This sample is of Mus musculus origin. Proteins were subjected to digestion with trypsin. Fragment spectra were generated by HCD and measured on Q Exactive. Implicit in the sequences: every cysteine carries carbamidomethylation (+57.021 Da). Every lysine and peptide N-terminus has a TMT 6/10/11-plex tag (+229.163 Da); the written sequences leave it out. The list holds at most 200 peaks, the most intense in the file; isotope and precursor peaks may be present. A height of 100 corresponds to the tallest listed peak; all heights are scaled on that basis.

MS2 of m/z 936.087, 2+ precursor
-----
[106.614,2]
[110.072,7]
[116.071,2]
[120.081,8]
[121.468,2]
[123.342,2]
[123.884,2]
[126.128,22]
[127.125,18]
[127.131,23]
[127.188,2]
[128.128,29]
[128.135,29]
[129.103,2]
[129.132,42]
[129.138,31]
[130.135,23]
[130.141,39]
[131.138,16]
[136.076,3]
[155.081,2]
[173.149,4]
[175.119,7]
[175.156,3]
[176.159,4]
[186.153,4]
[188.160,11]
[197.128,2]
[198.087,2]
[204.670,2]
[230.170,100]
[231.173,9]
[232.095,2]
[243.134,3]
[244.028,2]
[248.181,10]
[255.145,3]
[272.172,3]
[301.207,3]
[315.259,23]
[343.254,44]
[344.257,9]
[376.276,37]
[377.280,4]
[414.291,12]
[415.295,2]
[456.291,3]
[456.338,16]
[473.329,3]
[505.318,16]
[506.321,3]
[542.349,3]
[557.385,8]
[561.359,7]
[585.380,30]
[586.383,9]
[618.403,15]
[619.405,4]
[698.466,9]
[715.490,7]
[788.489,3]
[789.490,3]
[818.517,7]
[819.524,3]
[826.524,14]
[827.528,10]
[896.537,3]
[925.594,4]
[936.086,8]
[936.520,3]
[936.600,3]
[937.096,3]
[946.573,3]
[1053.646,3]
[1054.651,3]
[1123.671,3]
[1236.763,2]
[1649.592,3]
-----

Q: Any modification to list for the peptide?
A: No modification to report.

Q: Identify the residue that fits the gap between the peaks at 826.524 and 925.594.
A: It works out to 99.070, which fits valine (V) (residue mass 99.068).

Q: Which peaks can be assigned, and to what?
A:
y1	376.28
y2	505.32
y3	618.40
y5	818.52
y6	946.57
b1	343.25
b2	456.34
b3	585.38
b4	698.47
b5	826.52
b6	925.59
b7	1053.65
a1	315.26
a3	557.39
precursor++	936.09
int. LE	243.13
tag ion	230.17
reporter ion	126.13
reporter ion	127.13
reporter ion	127.13
reporter ion	128.13
reporter ion	128.14
reporter ion	129.13
reporter ion	129.14
reporter ion	130.14
reporter ion	130.14
reporter ion	131.14
tag ion iso1	231.17
b1 iso1	344.26
y1 iso1	377.28
y2 iso1	506.32
b3 iso1	586.38
y3 iso1	619.41
y5 iso1	819.52
b5 iso1	827.53
b7 iso1	1054.65

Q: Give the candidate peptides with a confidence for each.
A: ILELQVQSILEK
Conf.: high

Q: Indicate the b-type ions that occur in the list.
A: b1, b2, b3, b4, b5, b6 and b7.

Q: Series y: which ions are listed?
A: y1, y2, y3, y5 and y6.